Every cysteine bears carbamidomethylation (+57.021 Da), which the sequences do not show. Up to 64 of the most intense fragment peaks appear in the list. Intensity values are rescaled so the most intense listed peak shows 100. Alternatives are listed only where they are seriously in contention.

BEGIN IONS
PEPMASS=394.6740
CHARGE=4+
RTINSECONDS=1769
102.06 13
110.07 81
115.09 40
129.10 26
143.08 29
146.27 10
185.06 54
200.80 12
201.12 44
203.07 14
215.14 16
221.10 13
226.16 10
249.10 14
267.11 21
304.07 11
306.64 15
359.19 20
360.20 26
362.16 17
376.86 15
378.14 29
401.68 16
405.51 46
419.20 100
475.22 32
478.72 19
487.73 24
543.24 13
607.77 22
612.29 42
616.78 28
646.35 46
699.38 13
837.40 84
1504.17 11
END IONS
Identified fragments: y3 +NAR at 360.20, y4 +D at 475.22, y5 +H at 612.29, y5++ at 306.64, y7 +PQ at 837.40, y7++ at 419.20, y8++ +H at 487.73, y10++ +EE at 616.78, y6-NH3++ at 362.16, y8-H2O++ at 478.72, y9-H2O++ at 543.24, y10-H2O++ at 607.77, a2 at 203.07, internal-EH-H2O at 249.10, internal-EH at 267.11, imm. E at 102.06, imm. H at 110.07
Call: DDLEEHPQHDNAR (confidence 99%)
Modifications: none | Calculated monoisotopic mass: 1574.6710 Da | Matched intensity: 55% | Organism: Saccharomyces cerevisiae | Neutral mass: 1574.667 Da | Residues the ladder does not order: D1-L3, P7-Q8, N11-R13

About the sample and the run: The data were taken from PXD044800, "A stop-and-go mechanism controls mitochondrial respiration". The sample was obtained from Saccharomyces cerevisiae. Recorded for this sample: material: mitochondria. The peptides result from digestion with trypsin. Data were collected on Orbitrap Exploris 480.